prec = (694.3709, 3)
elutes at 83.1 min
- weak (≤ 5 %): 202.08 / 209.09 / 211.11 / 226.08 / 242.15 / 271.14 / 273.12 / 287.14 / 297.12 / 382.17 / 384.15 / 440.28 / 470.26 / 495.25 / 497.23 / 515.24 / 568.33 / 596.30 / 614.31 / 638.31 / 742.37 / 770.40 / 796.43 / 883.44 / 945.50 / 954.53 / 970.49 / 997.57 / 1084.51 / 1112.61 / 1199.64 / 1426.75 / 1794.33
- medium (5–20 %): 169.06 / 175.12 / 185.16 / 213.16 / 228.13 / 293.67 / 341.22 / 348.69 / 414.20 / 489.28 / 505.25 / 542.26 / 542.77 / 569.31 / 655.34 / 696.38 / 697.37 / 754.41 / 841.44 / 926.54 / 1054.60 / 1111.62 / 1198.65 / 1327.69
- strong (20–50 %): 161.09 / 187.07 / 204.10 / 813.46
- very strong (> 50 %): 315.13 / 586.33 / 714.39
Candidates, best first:
  LDPTVLDAGELANRTGSVPR - 0.60
Neutral mass: 2080.091 Da
Assigned peaks: 175.12 is y1 | 211.11 is b2-18 | 470.26 is y9-18^2 | 655.34 is y13-18^2 | 754.41 is b7 | 1199.64 is y11 | 1327.69 is y13

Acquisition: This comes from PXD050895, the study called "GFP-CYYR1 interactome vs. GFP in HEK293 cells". The material is from Homo sapiens. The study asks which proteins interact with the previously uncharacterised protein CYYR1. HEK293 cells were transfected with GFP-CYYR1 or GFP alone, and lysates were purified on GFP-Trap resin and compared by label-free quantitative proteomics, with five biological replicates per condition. Conditions of this sample: strain: HEK293; material: cell lysate; extract: GFP-Trap affinity pull-down. For digestion, trypsin was used. Mass spectrometer: Q Exactive HF-X. Fragmentation method: HCD.